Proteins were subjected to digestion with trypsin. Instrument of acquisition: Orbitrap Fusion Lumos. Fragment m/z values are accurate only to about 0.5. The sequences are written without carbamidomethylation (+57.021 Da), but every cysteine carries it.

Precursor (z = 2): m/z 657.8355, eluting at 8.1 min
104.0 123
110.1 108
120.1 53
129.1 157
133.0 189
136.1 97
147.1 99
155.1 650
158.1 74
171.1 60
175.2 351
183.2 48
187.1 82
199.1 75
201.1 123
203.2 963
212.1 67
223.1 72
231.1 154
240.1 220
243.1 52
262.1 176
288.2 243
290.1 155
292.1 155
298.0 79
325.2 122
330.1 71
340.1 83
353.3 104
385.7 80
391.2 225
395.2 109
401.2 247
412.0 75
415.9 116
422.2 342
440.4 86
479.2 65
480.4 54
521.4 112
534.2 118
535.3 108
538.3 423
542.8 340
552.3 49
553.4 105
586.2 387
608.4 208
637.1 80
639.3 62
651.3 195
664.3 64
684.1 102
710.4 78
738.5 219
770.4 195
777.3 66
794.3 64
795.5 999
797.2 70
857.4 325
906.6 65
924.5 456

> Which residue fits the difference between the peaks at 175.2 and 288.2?
That is a gap of 113.0, so it matches leucine or isoleucine (L/I) (residue mass 113.1).

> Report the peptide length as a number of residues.
Its length is 11 residues.

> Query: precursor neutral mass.
Evaluating 2 × (m/z − 1.00728) gives 1313.656 Da.

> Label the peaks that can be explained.
104.0 immonium M, 110.1 immonium H, 158.1 y1-NH3+, 175.2 y1+, 203.2 a2+, 231.1 b2+, 288.2 y2+, 391.2 b3+, 401.2 y3+, 521.4 y4-NH3+, 538.3 y4+, 542.8 y9++, 608.4 y10++, 651.3 y5+, 664.3 b6+, 738.5 y6+, 777.3 b7+, 795.5 y7+, 906.6 y8-H2O+, 924.5 y8+

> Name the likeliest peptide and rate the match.
1) VMCEGSLHILR [0.99]